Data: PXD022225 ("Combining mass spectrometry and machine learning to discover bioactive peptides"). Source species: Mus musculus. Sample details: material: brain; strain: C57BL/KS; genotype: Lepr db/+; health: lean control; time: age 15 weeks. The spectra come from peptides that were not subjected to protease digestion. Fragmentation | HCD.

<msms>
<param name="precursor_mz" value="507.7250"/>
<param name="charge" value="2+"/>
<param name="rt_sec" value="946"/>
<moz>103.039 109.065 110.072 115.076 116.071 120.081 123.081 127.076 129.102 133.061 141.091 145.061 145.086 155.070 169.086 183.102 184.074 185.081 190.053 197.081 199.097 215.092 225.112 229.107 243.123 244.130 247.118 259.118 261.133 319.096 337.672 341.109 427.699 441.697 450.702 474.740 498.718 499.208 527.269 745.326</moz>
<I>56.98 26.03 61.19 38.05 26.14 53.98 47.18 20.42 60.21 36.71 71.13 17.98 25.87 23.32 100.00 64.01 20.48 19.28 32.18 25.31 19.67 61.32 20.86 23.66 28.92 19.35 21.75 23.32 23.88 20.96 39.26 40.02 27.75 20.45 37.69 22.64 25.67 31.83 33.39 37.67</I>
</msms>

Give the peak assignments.
mz,ion
133.061,y1+ +N
527.269,y4+ +TRH
337.672,y5++ +F
341.109,b4+
745.326,b7+ +FTR
441.697,b8++ +H
498.718,p-H2O++
499.208,p-NH3++
110.072,imm. H
120.081,imm. F

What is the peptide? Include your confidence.
[Gln->pyro-Glu]-QGGDFTRHN (98%)